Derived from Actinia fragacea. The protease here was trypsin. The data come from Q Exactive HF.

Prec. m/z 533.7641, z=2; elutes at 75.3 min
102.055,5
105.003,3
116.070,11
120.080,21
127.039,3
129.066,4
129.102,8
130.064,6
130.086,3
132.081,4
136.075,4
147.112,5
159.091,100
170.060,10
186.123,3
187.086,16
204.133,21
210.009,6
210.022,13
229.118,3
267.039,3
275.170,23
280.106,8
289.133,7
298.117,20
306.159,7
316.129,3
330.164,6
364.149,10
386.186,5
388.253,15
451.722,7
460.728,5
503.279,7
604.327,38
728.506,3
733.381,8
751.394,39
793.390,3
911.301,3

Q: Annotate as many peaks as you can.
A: 102.055 = a1; 120.080 = Imm-F; 129.066 = AG internal; 129.102 = y1-H2O; 130.086 = y1-NH3; 147.112 = y1; 159.091 = Imm-W; 186.123 = y2-H2O; 204.133 = y2; 229.118 = DL internal; 275.170 = y3; 298.117 = b2-H2O; 316.129 = b2; 330.164 = TDL internal; 364.149 = FTD internal; 388.253 = y4; 460.728 = y8-NH3^2+; 503.279 = y5; 604.327 = y6; 733.381 = y7-H2O; 751.394 = y7

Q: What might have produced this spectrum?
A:
#1 (+42.01)-SWFTDLAGK, probability 99%

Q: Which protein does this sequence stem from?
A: Golgin subfamily A member 5-like (LOC116289515, A0A6P8H9U9, Actinia tenebrosa), residues 2 to 10.